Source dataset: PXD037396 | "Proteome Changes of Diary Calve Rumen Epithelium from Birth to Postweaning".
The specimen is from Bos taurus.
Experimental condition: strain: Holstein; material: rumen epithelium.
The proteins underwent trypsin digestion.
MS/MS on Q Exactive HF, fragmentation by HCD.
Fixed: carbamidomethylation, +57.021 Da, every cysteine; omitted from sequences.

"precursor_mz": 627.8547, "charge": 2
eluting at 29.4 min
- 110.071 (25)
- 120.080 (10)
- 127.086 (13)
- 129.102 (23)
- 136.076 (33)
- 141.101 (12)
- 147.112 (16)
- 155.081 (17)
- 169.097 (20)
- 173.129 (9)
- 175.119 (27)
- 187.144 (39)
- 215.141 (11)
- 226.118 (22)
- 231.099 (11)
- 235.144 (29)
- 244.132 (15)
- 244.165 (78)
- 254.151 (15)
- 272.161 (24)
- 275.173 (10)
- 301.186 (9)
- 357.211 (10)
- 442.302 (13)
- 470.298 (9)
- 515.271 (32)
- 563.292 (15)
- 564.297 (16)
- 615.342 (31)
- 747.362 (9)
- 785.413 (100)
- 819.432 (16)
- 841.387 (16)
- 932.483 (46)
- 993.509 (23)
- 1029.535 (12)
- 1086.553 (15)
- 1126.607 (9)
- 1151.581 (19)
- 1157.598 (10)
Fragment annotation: 175.119 -> y_1 | 226.118 -> b_2-H2O | 244.132 -> b_2 | 275.173 -> b_5-H2O++ | 357.211 -> b_3 | 442.302 -> a_4 | 470.298 -> b_4 | 785.413 -> y_7 | 1126.607 -> y_10
Interpretation: KDLIPAEEALR
Conf.: near certain
Formula: C55H95N15O18
Calculated mass: 1253.6980 Da
Error: -2.5 ppm
From protein: Plectin (PLEC, A0A3Q1MRS3)
Protein positions: 3953-3963
Taxon: Bos taurus
Neutral mass: 1253.695 Da
Order not shown by the fragments: P5-L10